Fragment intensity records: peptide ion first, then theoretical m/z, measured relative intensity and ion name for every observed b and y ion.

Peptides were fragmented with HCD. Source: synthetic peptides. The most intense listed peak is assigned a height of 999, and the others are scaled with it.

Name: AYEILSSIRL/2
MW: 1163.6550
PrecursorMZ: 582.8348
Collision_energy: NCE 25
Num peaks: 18
132.10 40 y1+
235.11 582 b2+
288.20 103 y2+
344.72 33 y6++
364.15 785 b3+
401.29 84 y3+
465.78 95 y8++
477.23 445 b4+
488.32 298 y4+
517.29 121 b9++
547.32 52 y9++
575.35 999 y5+
590.32 201 b5+
677.35 51 b6+
688.44 989 y6+
801.52 559 y7+
930.56 513 y8+
1033.57 13 b9+

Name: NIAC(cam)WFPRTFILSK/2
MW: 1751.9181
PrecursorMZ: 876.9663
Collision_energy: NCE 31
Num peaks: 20
147.11 446 y1+
228.13 999 b2+
234.14 849 y2+
299.17 563 b3+
347.23 411 y3+
459.20 187 b4+
460.31 137 y4+
647.31 151 b10++
727.88 238 y11++
760.40 96 b12++
763.40 591 y12++
792.35 170 b6+
864.53 128 y7+
961.58 865 y8+
1108.65 484 y9+
1294.73 563 y10+
1406.70 283 b11+
1454.76 375 y11+
1519.79 293 b12+
1525.80 447 y12+

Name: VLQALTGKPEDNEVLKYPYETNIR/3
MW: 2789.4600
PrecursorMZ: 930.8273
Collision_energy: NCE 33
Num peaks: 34
175.12 71 y1+
213.16 140 b2+
288.20 14 y2+
341.22 273 b3+
412.26 256 b4+
446.73 64 y7++
503.29 103 y4+
525.34 67 b5+
528.26 36 y8++
592.31 46 y9++
626.39 35 b6+
632.34 43 y5+
648.85 14 y10++
698.36 53 b13++
795.40 62 y6+
811.50 20 b8+
819.93 17 y13++
877.44 16 y14++
892.45 999 y7+
950.01 12 b17++
990.49 141 y16++
1054.54 22 y17++
1055.52 514 y8+
1083.05 59 y18++
1133.57 75 y19++
1152.63 16 b11+
1183.61 174 y9+
1190.11 27 y20++
1225.63 28 y21++
1296.69 124 y10+
1395.76 79 y11+
1494.78 25 b14+
1638.85 14 y13+
1979.97 22 y16+

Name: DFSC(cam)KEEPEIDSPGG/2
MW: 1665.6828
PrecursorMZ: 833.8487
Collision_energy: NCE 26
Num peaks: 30
133.06 5 y2+
230.11 999 y3+
263.10 38 b2+
317.15 180 y4+
350.13 13 b3+
432.17 32 y5+
497.20 7 b8++
510.17 13 b4+
545.26 27 y6+
561.72 14 b9++
618.27 16 b10++
638.26 11 b5+
674.30 7 y7+
675.78 20 b11++
702.80 12 y13++
719.30 22 b12++
767.30 55 b6+
767.82 6 b13++
771.35 179 y8+
776.34 6 y14++
796.33 13 b14++
896.35 272 b7+
900.39 7 y9+
993.40 12 b8+
1122.44 70 b9+
1235.52 96 b10+
1317.56 7 y12+
1350.55 46 b11+
1404.59 9 y13+
1437.58 86 b12+

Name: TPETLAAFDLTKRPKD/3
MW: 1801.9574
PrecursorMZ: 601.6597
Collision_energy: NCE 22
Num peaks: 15
134.04 251 y1+
199.11 353 b2+
328.15 219 b3+
429.20 184 b4+
429.26 207 y7++
542.28 139 b5+
560.31 96 y9++
595.83 240 y10++
631.35 862 y11++
684.36 126 b7+
687.89 437 y12++
738.41 823 y13++
771.42 106 b14++
802.94 999 y14++
851.46 283 y15++

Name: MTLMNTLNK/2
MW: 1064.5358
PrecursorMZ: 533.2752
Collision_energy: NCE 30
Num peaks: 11
147.11 83 y1+
233.10 465 b2+
261.16 218 y2+
346.18 73 b3+
374.24 85 y3+
417.23 60 y7++
475.29 84 y4+
589.33 333 y5+
720.37 773 y6+
833.45 999 y7+
934.50 619 y8+